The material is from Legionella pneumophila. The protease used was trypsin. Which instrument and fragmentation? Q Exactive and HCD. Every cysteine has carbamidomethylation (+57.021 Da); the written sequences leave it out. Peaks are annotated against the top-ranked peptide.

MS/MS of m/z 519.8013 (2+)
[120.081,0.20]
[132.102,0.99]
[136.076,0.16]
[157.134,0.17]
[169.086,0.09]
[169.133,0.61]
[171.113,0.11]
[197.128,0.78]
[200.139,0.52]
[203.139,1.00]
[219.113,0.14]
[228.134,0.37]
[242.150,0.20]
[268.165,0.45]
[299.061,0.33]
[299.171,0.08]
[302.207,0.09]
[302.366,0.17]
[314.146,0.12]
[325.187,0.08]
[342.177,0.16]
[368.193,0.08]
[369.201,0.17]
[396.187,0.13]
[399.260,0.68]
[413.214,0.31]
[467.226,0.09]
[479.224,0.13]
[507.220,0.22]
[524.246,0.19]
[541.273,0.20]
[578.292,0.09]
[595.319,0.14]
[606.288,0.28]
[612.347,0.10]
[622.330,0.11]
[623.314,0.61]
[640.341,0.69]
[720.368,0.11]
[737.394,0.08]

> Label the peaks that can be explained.
132.102 [y1], 169.133 [internal-VP-CO], 171.113 [internal-VA], 197.128 [internal-VP], 200.139 [a2], 203.139 [y2], 228.134 [b2], 268.165 [internal-PVA], 299.171 [internal-LNA], 302.207 [y3], 314.146 [internal-NAAG], 325.187 [internal-AGVP], 342.177 [b3], 396.187 [b4-NH3], 399.260 [y4], 413.214 [b4], 467.226 [b5-NH3], 524.246 [b6-NH3], 541.273 [b6], 612.347 [a7], 622.330 [b7-H2O], 623.314 [b7-NH3], 640.341 [b7], 720.368 [b8-NH3], 737.394 [b8]

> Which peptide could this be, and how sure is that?
NLNAAGVPVAL
Confidence in the match: 0.99

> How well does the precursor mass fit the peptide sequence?
Taking 519.8007 as the calculated m/z, the error equals +1.1 ppm.

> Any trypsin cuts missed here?
None.

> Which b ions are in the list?
b2, b3, b4, b6, b7 and b8.

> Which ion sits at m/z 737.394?
m/z 737.394 is assigned as b8, that is, the first 8 residues (NLNAAGVP), charge 1+.